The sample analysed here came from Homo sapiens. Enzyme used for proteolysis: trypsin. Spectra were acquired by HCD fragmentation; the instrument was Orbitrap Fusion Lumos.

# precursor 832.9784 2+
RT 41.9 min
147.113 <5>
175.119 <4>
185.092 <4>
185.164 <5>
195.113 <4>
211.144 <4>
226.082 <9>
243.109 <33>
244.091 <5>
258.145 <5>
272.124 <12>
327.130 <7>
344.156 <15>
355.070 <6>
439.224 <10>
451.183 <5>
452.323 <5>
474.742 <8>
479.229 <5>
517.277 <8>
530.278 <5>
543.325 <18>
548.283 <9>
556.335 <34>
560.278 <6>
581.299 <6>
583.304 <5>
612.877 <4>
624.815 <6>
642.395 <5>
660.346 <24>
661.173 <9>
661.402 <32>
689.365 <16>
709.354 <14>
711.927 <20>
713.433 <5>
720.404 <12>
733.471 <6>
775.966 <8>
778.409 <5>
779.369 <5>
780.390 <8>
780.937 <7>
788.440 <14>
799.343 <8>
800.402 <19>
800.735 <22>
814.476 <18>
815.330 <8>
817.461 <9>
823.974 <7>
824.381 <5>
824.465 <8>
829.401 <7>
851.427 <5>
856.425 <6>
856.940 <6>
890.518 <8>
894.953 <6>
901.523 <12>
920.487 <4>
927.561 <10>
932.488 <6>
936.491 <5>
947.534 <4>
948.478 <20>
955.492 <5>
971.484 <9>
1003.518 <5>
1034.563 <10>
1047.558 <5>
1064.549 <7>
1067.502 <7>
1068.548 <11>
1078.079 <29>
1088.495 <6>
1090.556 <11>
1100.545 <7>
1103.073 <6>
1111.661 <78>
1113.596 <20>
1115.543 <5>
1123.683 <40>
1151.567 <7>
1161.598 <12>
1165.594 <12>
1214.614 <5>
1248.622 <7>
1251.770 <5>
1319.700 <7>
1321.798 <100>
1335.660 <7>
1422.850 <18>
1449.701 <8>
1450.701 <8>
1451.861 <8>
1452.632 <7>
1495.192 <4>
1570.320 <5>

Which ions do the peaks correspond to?
m/z 175.12: y_1
m/z 660.35: y_6
m/z 788.44: y_7
m/z 901.52: y_8
m/z 1111.66: y_10
m/z 556.34: y_10²⁺
m/z 612.88: y_11²⁺
m/z 1321.80: y_12
m/z 661.40: y_12²⁺
m/z 1422.85: y_13
m/z 711.93: y_13²⁺
m/z 243.11: b_2
m/z 344.16: b_3
m/z 226.08: b_2-NH3
m/z 327.13: b_3-NH3
m/z 543.33: b_10-NH3²⁺
m/z 823.97: p-H2O²⁺
m/z 824.47: p-NH3²⁺
m/z 452.32: int. PLIK

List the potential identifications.
1. NQTPLPLIKPYAGPR 0.99

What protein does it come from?
Transcription initiation factor TFIID subunit 9B (TAF9B, Q9HBM6), residues 100 to 114.

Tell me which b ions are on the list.
b2 and b3.

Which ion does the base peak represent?
It is y_12 at m/z 1321.798: the last 12 residues (PLPLIKPYAGPR), charge 1+.

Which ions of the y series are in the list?
y1, y6, y7, y8, y10, y11, y12 and y13.